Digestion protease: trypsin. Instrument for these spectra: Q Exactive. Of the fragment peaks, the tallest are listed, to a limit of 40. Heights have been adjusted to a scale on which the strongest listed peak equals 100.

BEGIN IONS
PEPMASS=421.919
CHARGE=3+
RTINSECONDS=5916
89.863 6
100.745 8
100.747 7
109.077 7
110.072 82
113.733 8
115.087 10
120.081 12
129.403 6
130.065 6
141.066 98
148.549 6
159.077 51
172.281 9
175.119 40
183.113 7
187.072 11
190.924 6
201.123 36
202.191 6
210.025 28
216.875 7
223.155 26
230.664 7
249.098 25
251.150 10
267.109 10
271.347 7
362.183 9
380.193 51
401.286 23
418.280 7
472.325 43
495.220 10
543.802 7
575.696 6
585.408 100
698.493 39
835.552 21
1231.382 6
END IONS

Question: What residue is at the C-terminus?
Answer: R (arginine).

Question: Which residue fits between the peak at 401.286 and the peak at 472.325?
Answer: Between the peaks lies a gap of 71.039, matching alanine (A), for which the residue mass is 71.037.

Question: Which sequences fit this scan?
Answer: ADLEHILALLR
Match probability: 99%
Competing matches: -

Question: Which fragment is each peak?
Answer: 110.072 (imm H); 159.077 (a2); 175.119 (y1); 187.072 (b2); 223.155 (int HI-CO); 249.098 (int EH-H2O); 251.150 (int HI); 267.109 (int EH); 362.183 (int LEH-H2O); 380.193 (int LEH); 401.286 (y3); 418.280 (y7++); 472.325 (y4); 495.220 (int DLEH); 585.408 (y5); 698.493 (y6); 835.552 (y7)

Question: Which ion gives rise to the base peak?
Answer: m/z 585.408 is identified as y5, representing the last 5 residues (LALLR), charge 1+.

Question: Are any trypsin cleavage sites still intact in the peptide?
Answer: No missed cleavages.

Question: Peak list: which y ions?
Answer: y1, y3, y4, y5, y6 and y7.

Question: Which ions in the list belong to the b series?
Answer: b2.